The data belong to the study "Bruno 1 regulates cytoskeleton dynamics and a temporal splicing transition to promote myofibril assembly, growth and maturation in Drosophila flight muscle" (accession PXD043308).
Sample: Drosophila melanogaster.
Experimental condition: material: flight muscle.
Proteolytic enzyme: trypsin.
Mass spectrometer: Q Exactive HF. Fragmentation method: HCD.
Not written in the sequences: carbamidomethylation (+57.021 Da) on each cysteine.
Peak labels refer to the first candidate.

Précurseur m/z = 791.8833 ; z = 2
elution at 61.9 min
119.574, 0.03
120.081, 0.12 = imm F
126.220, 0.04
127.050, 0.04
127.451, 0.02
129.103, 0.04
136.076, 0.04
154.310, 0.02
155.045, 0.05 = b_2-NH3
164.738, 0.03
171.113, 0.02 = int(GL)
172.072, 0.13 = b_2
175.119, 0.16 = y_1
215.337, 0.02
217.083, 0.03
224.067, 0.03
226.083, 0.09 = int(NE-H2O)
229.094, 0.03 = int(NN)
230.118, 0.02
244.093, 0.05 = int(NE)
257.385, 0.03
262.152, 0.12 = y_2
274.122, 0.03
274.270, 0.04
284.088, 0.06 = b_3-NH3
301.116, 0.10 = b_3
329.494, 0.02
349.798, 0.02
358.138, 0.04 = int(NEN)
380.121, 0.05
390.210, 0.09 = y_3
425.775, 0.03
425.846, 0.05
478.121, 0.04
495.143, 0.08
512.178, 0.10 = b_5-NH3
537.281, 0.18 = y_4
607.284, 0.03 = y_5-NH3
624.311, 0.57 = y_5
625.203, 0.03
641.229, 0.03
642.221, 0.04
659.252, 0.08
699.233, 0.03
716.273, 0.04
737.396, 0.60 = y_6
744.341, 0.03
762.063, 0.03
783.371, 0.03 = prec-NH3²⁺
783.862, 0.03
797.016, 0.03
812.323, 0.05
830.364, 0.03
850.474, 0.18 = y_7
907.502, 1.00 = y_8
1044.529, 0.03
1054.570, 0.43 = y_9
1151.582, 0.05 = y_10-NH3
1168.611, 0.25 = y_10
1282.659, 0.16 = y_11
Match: GNENNFGLLSFQSR (very strong)
Calculated mass: 1581.7536 Da
Protein match: GH05406p (mRpS30, Q9VXP3)
Precursor neutral mass: 1581.752 Da